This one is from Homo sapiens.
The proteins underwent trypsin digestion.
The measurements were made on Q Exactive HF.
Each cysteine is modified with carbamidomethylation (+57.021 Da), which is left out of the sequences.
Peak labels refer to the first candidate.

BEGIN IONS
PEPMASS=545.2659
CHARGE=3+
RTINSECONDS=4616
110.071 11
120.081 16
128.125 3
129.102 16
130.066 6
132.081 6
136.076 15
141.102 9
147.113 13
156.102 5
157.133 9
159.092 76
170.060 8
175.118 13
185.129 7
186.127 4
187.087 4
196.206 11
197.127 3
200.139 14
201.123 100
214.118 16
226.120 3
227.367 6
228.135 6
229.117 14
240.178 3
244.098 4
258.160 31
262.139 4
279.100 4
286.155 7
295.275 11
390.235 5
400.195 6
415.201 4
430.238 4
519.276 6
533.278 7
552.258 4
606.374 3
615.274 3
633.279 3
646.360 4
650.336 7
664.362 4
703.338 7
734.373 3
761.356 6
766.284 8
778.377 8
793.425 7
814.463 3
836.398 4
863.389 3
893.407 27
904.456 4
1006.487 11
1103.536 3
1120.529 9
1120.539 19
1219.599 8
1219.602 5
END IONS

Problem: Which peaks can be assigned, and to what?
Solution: y1 = 147.113 | y2 = 262.139 | y3 = 390.235 | y4 = 519.276 | y6 = 778.377 | y7 = 893.407 | y8 = 1006.487 | y9 = 1120.529 | y10 = 1219.599 | y11²⁺ = 703.338 | b2 = 229.117 | b3 = 415.201 | y1-H2O = 129.102 | y6-NH3 = 761.356 | y9-NH3²⁺ = 552.258 | a2 = 201.123 | int NI-CO = 200.139 | int VN = 214.118 | int NI = 228.135 | int WV-CO = 258.160 | int WV = 286.155 | int WVN = 400.195 | immonium W = 159.092

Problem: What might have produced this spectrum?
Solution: DLWVNIDQMEKDK (confidence 99%)

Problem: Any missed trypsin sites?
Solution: 1 altogether: after K11.

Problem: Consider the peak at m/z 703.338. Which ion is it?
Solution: That's y11²⁺ at m/z 703.338, in other words the last 11 residues (WVNIDQMEKDK), charge 2+.

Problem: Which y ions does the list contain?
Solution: y1, y2, y3, y4, y6, y7, y8, y9, y10 and y11.